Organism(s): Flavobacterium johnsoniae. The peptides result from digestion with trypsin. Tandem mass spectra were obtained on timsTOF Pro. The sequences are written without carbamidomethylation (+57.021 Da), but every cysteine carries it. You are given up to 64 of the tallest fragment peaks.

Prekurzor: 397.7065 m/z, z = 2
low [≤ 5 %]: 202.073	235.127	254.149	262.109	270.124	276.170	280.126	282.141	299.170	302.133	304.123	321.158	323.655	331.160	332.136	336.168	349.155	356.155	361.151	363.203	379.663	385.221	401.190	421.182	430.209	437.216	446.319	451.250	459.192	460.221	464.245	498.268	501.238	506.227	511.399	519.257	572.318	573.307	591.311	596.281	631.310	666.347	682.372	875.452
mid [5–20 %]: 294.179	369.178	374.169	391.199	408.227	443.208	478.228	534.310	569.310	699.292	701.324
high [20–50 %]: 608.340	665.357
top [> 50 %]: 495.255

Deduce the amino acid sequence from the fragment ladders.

Precursor: m/z 397.7065; charge: 2+; neutral mass: 793.398 Da.

The y ions, taken from the C-terminus, build up from water plus a proton (19.018):
y2 294.179: +275.161 = a gap that may be F + K (this step gives no order)
y3 408.227: +114.048 = N
y4 495.255: +87.028 = S
y5 608.340: +113.085 = L/I
y6 665.357: +57.017 = G
Last y ion to whole peptide (MH+): 129.05 = E

Result: EGLSN{275.161}, incomplete where a mass is shown. Any L could be I.

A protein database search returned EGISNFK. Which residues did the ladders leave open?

The gap of 275.161 is FK, calculated 275.163.
Its calculated mass is 793.397 Da, and the precursor gives 793.398.

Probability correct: 0.99
Assignments:
276.170: y2-H2O
282.141: b3-H2O
294.179: y2
369.178: b4-H2O
391.199: y3-NH3
408.227: y3
478.228: y4-NH3
495.255: y4
501.238: b5
591.311: y5-NH3
608.340: y5
665.357: y6